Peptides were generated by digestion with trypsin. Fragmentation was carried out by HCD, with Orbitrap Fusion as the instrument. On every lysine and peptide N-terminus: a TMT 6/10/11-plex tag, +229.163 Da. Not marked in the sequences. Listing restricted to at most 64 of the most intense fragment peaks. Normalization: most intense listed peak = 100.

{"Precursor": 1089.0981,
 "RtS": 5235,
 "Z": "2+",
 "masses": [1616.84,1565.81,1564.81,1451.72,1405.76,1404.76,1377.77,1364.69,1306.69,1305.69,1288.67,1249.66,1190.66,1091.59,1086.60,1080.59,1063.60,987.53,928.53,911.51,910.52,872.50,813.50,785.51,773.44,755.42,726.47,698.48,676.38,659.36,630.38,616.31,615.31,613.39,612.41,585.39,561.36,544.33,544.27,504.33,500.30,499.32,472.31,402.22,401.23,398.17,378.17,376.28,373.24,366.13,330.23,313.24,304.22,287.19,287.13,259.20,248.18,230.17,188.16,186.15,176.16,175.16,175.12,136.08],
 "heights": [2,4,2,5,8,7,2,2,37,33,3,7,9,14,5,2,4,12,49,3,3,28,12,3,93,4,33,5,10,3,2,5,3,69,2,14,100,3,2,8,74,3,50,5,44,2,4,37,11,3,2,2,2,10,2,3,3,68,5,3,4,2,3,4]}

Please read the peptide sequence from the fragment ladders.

The precursor's neutral mass is 2176.182 Da, given m/z 1089.0981 and charge 2+.

y ions, from the C-terminus, starting at water plus a proton (19.018):
y1 376.28: +357.26 = K(+229.16)
y2 504.33: +128.05 = Q
y3 561.36: +57.03 = G
y4 676.38: +115.02 = D
y5 773.44: +97.06 = P
y6 872.50: +99.06 = V
y7 987.53: +115.03 = D
y8 1086.60: +99.07 = V
y9 1249.66: +163.06 = Y
y10 1364.69: +115.03 = D
y11 1451.72: +87.03 = S
y12 1564.81: +113.09 = L/I
Between the last y ion and the whole peptide (MH+): 612.38 = residues not identified by this step

The b ladder begins at 1.007 (a proton) and is read from the N-terminus:
b1 287.19: +286.18 = G with the terminal +229.16
b2 401.23: +114.04 = N
b3 500.30: +99.07 = V
b4 613.39: +113.09 = L/I
b5 726.47: +113.08 = L/I
b6 813.50: +87.03 = S
b7 928.53: +115.03 = D
b8 1091.59: +163.06 = Y
b9 1190.66: +99.07 = V
b10 1305.69: +115.03 = D
b11 1404.76: +99.07 = V
b13 1616.84: +212.08 = maybe D + P; order not shown
Delta (MH+ - H2O - last b): 542.34 = residues not identified by this step

The assignment is GNVILSDYVDVPDGQK, and calculation gives its mass as 2176.178 Da. These steps cannot tell L from I.

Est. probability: 99%
Peak annotations: y1 = 376.28, y2 = 504.33, y3 = 561.36, y4 = 676.38, y5 = 773.44, y6 = 872.50, y7 = 987.53, y8 = 1086.60, y9 = 1249.66, y10 = 1364.69, y11 = 1451.72, y12 = 1564.81, b1 = 287.19, b2 = 401.23, b3 = 500.30, b4 = 613.39, b5 = 726.47, b6 = 813.50, b7 = 928.53, b8 = 1091.59, b9 = 1190.66, b10 = 1305.69, b11 = 1404.76, b13 = 1616.84, y3-NH3 = 544.33, y4-NH3 = 659.36, y5-H2O = 755.42, b7-H2O = 910.52, b7-NH3 = 911.51, b10-NH3 = 1288.67, a1 = 259.20, a2 = 373.24, a3 = 472.31, a4 = 585.39, a5 = 698.48, a6 = 785.51, a8 = 1063.60, precursor-NH3++ = 1080.59, int SDY = 366.13, int DYV = 378.17, int PDGQ = 398.17, imm(Y) = 136.08, whole tag = 230.17, b10 isotope = 1306.69, b11 isotope = 1405.76, y12 isotope = 1565.81